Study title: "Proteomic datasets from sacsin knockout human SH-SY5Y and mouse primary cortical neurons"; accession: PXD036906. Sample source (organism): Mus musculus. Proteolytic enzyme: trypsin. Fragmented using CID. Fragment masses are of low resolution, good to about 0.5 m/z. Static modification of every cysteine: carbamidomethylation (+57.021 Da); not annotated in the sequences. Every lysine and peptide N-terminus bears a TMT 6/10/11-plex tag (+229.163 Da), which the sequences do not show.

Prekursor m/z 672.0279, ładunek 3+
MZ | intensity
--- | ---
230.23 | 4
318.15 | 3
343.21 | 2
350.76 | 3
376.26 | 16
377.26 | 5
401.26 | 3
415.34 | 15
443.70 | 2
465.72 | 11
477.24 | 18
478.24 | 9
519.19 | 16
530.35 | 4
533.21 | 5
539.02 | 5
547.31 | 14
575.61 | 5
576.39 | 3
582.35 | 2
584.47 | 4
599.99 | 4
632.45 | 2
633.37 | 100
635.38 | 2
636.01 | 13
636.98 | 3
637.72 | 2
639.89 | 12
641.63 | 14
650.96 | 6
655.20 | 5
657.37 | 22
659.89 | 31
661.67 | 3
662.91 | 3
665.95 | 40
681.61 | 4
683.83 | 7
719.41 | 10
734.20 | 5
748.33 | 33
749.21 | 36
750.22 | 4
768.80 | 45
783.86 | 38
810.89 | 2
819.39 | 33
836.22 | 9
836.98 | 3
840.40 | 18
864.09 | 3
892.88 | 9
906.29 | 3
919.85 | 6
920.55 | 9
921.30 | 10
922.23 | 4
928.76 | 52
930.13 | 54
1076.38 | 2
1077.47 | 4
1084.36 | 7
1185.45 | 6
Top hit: IKETYGDTEAICR
Confidence: 99%
Not ruled out: -
Precursor mass error: +0.6 ppm; Share of listed intensity explained: 46%; Bond coverage: 11 of 12; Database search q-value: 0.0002; Protein: Plasma membrane calcium-transporting ATPase 2 (Atp2b2, Q9R0K7); Residues: 46-58; Species: Mus musculus; Residues whose order the peaks leave open: G6-D7
Peak assignments: 633.37 is b7^2, 665.95 is precursor-H2O^3, 783.86 is b10^2, 749.21 is y6, 748.33 is b9^2, 840.40 is b11^2, 519.19 is y4, 415.34 is b3^2, 547.31 is b5^2, 465.72 is b4^2, 921.30 is y8, 836.22 is y12^2, 920.55 is b12^2, 683.83 is b8^2, 1084.36 is y9, 1185.45 is y10, 750.22 is y6 13C, 922.23 is y8 13C, 350.76 is b2^2, 343.21 is b1